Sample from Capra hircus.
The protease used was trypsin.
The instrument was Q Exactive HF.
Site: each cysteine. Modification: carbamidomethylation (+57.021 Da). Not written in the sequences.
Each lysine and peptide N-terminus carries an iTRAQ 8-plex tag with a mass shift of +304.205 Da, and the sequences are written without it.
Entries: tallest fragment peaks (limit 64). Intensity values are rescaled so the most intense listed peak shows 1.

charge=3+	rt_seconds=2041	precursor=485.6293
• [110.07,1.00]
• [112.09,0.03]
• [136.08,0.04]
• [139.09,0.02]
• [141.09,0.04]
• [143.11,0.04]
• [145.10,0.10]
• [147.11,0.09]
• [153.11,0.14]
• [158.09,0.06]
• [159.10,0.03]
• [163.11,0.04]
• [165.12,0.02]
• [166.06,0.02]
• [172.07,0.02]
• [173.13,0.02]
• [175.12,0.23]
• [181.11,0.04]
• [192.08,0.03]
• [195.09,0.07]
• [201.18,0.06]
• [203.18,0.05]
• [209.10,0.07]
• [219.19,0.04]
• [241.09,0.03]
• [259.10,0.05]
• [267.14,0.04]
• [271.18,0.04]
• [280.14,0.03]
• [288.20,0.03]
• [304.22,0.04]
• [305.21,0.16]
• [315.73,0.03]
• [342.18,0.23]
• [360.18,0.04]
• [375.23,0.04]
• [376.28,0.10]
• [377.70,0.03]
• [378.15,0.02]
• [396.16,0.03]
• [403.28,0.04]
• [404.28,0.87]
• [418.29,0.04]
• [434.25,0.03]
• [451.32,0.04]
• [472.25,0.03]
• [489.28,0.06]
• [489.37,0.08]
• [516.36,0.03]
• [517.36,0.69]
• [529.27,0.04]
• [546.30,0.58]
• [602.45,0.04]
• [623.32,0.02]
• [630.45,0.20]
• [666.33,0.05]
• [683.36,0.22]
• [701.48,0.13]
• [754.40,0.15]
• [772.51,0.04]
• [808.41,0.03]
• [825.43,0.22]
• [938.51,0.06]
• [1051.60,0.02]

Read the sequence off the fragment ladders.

Precursor record: m/z 485.6293 | charge 3+ | neutral mass 1453.866 Da.

y ladder, read from the C-terminal end, beginning with water plus a proton (19.018):
y1 175.12: +156.10 = R
y2 288.20: +113.08 = L/I
y3 375.23: +87.03 = S
y4 489.28: +114.05 = N
y5 546.30: +57.02 = G
y6 683.36: +137.06 = H
y7 754.40: +71.04 = A
y8 825.43: +71.03 = A
y9 938.51: +113.08 = L/I
y10 1051.60: +113.09 = L/I
Step from the last y ion to MH+: 403.27 = V with the terminal +304.21

b ions, from the N-terminus, starting at a proton (1.007):
b1 404.28: +403.27 = V with the terminal +304.21
b2 517.36: +113.08 = L/I
b3 630.45: +113.09 = L/I
b4 701.48: +71.03 = A

It matches VLIAAHGNSLR, which is 1453.867 Da by calculation. Telling L from I takes more than these masses.

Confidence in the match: confident, 99%
Ions assigned:
imm. H: 110.07
imm. R-17: 112.09
y1-17: 158.09
int GN: 172.07
y1: 175.12
int AH-28: 181.11
int HG: 195.09
int AH: 209.10
int GNS-18: 241.09
int GNS: 259.10
y2-17: 271.18
int AAH: 280.14
y2: 288.20
y6^2+: 342.18
y3: 375.23
a1: 376.28
y7^2+: 377.70
int HGNS: 396.16
b1: 404.28
y4-17: 472.25
y4: 489.28
a2: 489.37
b2: 517.36
y5-17: 529.27
y5: 546.30
a3: 602.45
b3: 630.45
y6-17: 666.33
y6: 683.36
b4: 701.48
y7: 754.40
y8-17: 808.41
y8: 825.43
y9: 938.51
y10: 1051.60